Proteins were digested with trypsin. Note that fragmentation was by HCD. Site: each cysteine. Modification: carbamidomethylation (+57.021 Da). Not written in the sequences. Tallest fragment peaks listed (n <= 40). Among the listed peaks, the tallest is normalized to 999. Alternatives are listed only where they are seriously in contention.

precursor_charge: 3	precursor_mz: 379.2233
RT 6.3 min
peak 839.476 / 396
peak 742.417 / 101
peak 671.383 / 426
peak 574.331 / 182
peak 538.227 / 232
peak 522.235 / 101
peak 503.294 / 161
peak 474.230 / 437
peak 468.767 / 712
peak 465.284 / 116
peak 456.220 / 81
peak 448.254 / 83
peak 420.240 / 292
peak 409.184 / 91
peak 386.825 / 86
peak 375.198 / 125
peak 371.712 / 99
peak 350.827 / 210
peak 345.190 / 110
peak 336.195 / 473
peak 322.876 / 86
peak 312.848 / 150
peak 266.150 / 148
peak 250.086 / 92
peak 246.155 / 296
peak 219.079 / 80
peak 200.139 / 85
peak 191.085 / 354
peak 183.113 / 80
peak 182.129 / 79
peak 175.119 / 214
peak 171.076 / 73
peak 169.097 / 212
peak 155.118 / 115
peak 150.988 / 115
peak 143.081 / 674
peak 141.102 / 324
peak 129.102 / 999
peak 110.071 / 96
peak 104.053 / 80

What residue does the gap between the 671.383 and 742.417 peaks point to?
The peaks are 71.034 apart, matching alanine (A) with residue mass 71.037.

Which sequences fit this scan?
KAPPAPAKEAR
Conf.: 0.99
Not ruled out: none

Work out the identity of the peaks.
141.102: internal AP-28
169.097: internal AP
175.119: y1
182.129: b2-18
183.113: b2-17
200.139: b2
246.155: y2
266.150: internal APP
312.848: y9(3+)
336.195: y6(2+)
371.712: y7(2+)
375.198: y3
420.240: y8(2+)
448.254: b5-17
465.284: b5
468.767: y9(2+)
503.294: y4
574.331: y5
671.383: y6
742.417: y7
839.476: y8